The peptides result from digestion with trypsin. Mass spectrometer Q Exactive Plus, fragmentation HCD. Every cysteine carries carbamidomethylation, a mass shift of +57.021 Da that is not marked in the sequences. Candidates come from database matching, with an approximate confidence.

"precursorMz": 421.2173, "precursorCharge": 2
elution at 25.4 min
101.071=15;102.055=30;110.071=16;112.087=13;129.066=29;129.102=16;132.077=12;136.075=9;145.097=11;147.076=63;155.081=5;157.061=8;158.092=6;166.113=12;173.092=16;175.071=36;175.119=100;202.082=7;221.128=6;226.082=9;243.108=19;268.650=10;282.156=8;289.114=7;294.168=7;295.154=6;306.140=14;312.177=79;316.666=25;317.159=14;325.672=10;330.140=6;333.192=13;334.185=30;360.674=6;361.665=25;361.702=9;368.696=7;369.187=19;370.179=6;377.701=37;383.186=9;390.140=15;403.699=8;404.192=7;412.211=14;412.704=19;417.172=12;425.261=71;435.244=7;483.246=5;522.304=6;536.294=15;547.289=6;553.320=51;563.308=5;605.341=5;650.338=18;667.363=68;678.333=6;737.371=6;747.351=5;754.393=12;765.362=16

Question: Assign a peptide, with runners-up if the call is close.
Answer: TAM(ox)AYLR - probable, 90%

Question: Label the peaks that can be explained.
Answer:
| m/z | ion |
|---|---|
| 112.087 | R-NH3 immonium |
| 136.075 | Y immonium |
| 145.097 | a2 |
| 155.081 | b2-H2O |
| 158.092 | y1-NH3 |
| 173.092 | b2 |
| 175.119 | y1 |
| 412.211 | parent-H2O++ |
| 412.704 | parent-NH3++ |
| 522.304 | y4 |
| 605.341 | y5-CH4SO |

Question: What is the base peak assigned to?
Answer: The ion observed at m/z 175.119 is y1. It represents the last residue (R), charge 1+.

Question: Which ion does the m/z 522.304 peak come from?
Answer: The peak at m/z 522.304 belongs to y4, i.e. the last 4 residues (AYLR), charge 1+.